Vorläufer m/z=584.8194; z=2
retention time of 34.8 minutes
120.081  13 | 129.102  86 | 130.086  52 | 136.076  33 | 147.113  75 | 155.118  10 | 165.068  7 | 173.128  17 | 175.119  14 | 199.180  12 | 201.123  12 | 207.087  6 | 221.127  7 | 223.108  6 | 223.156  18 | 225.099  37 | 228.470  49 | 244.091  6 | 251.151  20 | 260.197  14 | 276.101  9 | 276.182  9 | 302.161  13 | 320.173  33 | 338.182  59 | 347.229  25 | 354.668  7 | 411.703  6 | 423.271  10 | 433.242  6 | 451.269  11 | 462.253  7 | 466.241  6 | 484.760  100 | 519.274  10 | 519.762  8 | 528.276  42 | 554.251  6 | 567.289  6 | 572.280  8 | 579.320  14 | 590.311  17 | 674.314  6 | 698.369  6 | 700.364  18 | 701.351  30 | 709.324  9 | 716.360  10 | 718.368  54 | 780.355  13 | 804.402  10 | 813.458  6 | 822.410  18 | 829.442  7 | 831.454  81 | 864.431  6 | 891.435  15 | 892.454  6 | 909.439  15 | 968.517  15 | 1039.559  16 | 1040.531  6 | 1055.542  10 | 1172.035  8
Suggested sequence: LSHLQQDSLK 0.99
Modified residues: none | Cleavages seen: 9 of 9 | Protein: Probable ATP-dependent RNA helicase DDX56 (DDX56, Q9NY93) | Measured neutral mass: 1167.624 Da | Order not fixed by the main ion series: none
Matched peaks: {"y1": 147.113, "y2": 260.197, "y3": 347.229, "y4": 462.253, "y5": 590.311, "y6": 718.368, "y7": 831.454, "y8": 968.517, "y8^2": 484.760, "y9": 1055.542, "y9^2": 528.276, "b2": 201.123, "b3": 338.182, "b4": 451.269, "b5": 579.320, "b7": 822.410, "b7^2": 411.703, "b8": 909.439, "y1-18": 129.102, "y1-17": 130.086, "y6-18": 700.364, "y6-17": 701.351, "y7-18": 813.458, "y9-18^2": 519.274, "y9-17^2": 519.762, "b3-18": 320.173, "b7-18": 804.402, "b8-18": 891.435, "a2": 173.128, "a4": 423.271, "internal SH-18": 207.087, "internal HL-28": 223.156, "internal SH": 225.099, "internal QD": 244.091, "internal HL": 251.151, "internal SHLQ": 466.241}

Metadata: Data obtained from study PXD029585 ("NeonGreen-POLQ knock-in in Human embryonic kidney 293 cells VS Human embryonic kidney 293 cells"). Source species: Homo sapiens. Pull-down of endogenously NeonGreen-tagged DNA polymerase theta (Polθ) from nuclear extracts of HEK-293T knock-in cells to identify its binding partners, compared with the same beads incubated in extracts of untagged parental HEK cells. The study addresses how Polθ repairs DNA double-strand breaks in mitosis and interacts with homologous recombination proteins; three independent experiments were analysed. Nuclear extracts (5 mg) immunoprecipitated with mNeonGreen-Trap magnetic agarose beads, on-bead trypsin/LysC digestion, C18 StageTip desalting; label-free nanoLC-MS/MS on Orbitrap Exploris 480. Conditions of this sample: strain: HEK-293T; material: nuclear extract; extract: mNeonGreen-Trap immunoprecipitation. enzyme=trypsin. Measured on Orbitrap Exploris 480 (HCD).